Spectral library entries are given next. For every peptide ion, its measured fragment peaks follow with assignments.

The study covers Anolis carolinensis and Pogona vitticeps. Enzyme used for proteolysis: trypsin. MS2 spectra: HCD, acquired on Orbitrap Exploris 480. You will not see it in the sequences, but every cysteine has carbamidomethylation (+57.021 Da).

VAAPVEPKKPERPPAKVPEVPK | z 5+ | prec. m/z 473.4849
- 115.087   335 = int. AA-CO
- 129.103   281 = y1-H2O
- 141.102   82 = int. AP-CO
- 143.082   163 = int. AA
- 143.118   455 = a2
- 147.113   74 = y1
- 169.098   93 = int. AP
- 169.133   196 = int. PV-CO
- 171.113   514 = b2
- 197.129   170 = int. PV
- 226.089   129
- 226.156   213 = y2-H2O
- 244.167   547 = y2
- 285.170   312 = y5++
- 326.171   185 = int. PVE
- 334.705   55 = y6++
- 340.211   89
- 343.236   90 = y3
- 354.250   62 = int. PKK
- 371.699   245
- 450.276   60
- 481.952   87 = y13+++
- 485.623   132
- 509.308   91 = b10++
- 509.651   108
- 518.643   150
- 524.651   91 = y14+++
- 527.063   51
- 527.314   76
- 531.317   977 = y10++
- 531.567   1000
- 549.082   67
- 549.330   184
- 549.577   145
- 567.346   50 = y15+++
- 569.331   311 = y5
- 594.344   90
- 599.698   253 = y16+++
- 615.383   55
- 617.701   122
- 627.036   175
- 627.360   79
- 636.707   142
- 642.715   53 = y17+++
- 643.050   103 = y17+++ isotope
- 675.736   260 = y18+++
- 679.407   50
- 708.087   440 = y19+++
- 708.422   850 = y19+++ isotope
- 708.612   53
- 722.418   415 = y13++
- 727.931   105
- 728.432   146
- 763.456   73
- 763.949   54
- 777.468   140 = y14-H2O++
- 786.463   57 = y14++
- 786.973   74
- 813.457   53
- 891.020   89
- 891.511   62
- 899.044   120 = y16++
- 940.044   146
- 1200.677   47
Probability correct: 0.99

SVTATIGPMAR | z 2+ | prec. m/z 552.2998
- 110.072   112
- 114.092   47
- 120.081   127
- 127.087   72 = int. GP-CO
- 129.103   213
- 136.076   42
- 145.097   85 = int. TA-CO
- 155.082   62 = int. GP
- 159.113   861 = a2
- 170.958   39
- 171.078   45
- 173.093   170 = int. TA
- 173.129   65
- 175.120   131 = y1
- 187.109   408 = b2
- 187.145   92
- 226.086   37
- 230.114   42
- 242.151   39
- 254.150   54
- 256.130   144 = int. TAT-H2O
- 270.147   207 = b3-H2O
- 274.142   107 = int. TAT
- 288.157   139 = b3
- 314.410   42
- 316.149   44
- 341.184   134 = b4-H2O
- 348.223   43
- 364.201   95 = y7-H2O++
- 424.221   59
- 442.230   81 = b5-H2O
- 450.244   73 = y9-H2O++
- 457.234   53
- 474.249   231 = y4
- 514.248   62 = y5-NH3
- 531.272   1000 = y5
- 531.375   71
- 588.266   53
- 644.355   567 = y6
- 680.349   47
- 701.394   58
- 720.403   113
- 745.406   751 = y7
- 798.430   75 = y8-H2O
- 816.444   438 = y8
- 899.490   95
- 917.490   780 = y9
- 989.435   115
Probability correct: 0.99